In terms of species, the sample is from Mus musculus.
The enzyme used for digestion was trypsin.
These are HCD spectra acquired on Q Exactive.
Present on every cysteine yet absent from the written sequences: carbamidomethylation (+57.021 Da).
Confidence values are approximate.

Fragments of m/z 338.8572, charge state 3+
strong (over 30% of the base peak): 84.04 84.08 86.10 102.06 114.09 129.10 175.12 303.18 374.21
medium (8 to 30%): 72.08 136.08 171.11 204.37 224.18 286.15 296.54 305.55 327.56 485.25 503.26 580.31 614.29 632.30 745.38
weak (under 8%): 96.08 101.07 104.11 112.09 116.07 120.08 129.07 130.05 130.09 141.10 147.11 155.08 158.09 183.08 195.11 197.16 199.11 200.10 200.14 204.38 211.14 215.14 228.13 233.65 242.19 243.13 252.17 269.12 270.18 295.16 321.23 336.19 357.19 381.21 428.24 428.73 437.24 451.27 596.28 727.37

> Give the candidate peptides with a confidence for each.
- VAVLENQNK [99%]

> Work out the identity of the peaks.
72.08 (imm V), 84.04 (imm E-H2O), 84.08 (imm K-NH3), 86.10 (imm L/I), 101.07 (imm Q), 102.06 (imm E), 129.10 (y1-H2O), 130.09 (y1-NH3), 147.11 (y1), 171.11 (b2), 195.11 (y3++), 242.19 (a3), 252.17 (b3-H2O), 270.18 (b3), 485.25 (y4-H2O), 503.26 (y4), 614.29 (y5-H2O), 632.30 (y5), 727.37 (y6-H2O), 745.38 (y6)

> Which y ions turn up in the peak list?
y1, y3, y4, y5 and y6.

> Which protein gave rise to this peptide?
Cyclic AMP-responsive element-binding protein 1 (Creb1, Q01147), residues 301 to 309 (not unique: other genes encoding it, 2).

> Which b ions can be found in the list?
b2 and b3.